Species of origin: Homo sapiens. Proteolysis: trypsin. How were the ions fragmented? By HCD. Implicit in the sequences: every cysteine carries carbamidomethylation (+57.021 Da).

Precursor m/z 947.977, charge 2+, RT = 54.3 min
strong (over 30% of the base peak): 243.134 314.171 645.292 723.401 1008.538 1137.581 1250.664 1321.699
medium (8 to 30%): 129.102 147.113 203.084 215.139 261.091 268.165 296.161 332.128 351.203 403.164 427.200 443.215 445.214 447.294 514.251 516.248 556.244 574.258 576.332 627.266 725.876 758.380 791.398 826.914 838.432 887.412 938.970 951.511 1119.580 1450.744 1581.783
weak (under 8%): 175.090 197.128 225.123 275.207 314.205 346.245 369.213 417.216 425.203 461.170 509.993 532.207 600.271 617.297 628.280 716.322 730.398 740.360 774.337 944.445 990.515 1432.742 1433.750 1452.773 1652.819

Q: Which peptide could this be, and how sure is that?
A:
  ELAMEALEGLDFETAKK: 99%

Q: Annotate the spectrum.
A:
147.113 → y(1)
275.207 → y(2)
346.245 → y(3)
447.294 → y(4)
576.332 → y(5)
723.401 → y(6)
838.432 → y(7)
951.511 → y(8)
1008.538 → y(9)
1137.581 → y(10)
1250.664 → y(11)
1321.699 → y(12)
1450.744 → y(13)
725.876 → y(13)^2+
1581.783 → y(14)
791.398 → y(14)^2+
1652.819 → y(15)
826.914 → y(15)^2+
243.134 → b(2)
314.171 → b(3)
445.214 → b(4)
574.258 → b(5)
645.292 → b(6)
758.380 → b(7)
887.412 → b(8)
944.445 → b(9)
129.102 → y(1)-H2O
1432.742 → y(13)-H2O
225.123 → b(2)-H2O
296.161 → b(3)-H2O
427.200 → b(4)-H2O
556.244 → b(5)-H2O
740.360 → b(7)-H2O
215.139 → a(2)
417.216 → a(4)
617.297 → a(6)
938.970 → precursor-H2O^2+
175.090 → int AM-CO
203.084 → int AM
261.091 → int ME
332.128 → int AME
403.164 → int AMEA
443.215 → int EALE
1433.750 → y(13)-H2O M+1

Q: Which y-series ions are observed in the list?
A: y1, y2, y3, y4, y5, y6, y7, y8, y9, y10, y11, y12, y13, y14 and y15.